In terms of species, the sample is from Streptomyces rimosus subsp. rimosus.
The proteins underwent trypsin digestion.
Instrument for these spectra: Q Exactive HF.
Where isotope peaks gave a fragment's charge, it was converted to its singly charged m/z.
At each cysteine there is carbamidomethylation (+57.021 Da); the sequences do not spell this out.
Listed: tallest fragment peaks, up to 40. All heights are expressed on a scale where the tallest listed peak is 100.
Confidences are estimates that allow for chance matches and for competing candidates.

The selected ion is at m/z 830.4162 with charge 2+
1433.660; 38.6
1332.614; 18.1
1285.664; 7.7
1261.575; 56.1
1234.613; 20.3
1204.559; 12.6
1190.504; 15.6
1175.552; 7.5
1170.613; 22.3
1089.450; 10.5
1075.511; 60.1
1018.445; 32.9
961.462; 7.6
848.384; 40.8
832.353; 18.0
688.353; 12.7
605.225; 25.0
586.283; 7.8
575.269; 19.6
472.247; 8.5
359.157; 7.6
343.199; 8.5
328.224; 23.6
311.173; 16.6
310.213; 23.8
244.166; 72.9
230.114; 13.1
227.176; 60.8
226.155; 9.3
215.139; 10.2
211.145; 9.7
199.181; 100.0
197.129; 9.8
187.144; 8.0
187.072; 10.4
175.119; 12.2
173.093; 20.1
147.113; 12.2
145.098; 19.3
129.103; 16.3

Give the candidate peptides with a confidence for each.
IITAGEGGICLTDDPK (confidence 0.99)

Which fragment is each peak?
m/z 129.10: y1-H2O
m/z 145.10: int. TA-CO
m/z 147.11: y1
m/z 173.09: int. TA
m/z 187.07: int. GE
m/z 187.14: int. IT-CO
m/z 197.13: int. IT-H2O
m/z 199.18: a2
m/z 215.14: int. IT
m/z 226.16: y2-H2O
m/z 227.18: b2
m/z 230.11: int. TAG
m/z 244.17: y2
m/z 310.21: b3-H2O
m/z 328.22: b3
m/z 343.20: int. ITAG
m/z 359.16: int. TAGE
m/z 575.27: y5
m/z 688.35: y6
m/z 848.38: y7
m/z 961.46: y8
m/z 1075.51: y10
m/z 1204.56: y11
m/z 1261.58: y12
m/z 1332.61: y13
m/z 1433.66: y14

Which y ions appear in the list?
y1, y2, y5, y6, y7, y8, y10, y11, y12, y13 and y14.

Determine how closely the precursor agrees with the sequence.
Taking 830.4165 as the calculated m/z, the error equals -0.4 ppm.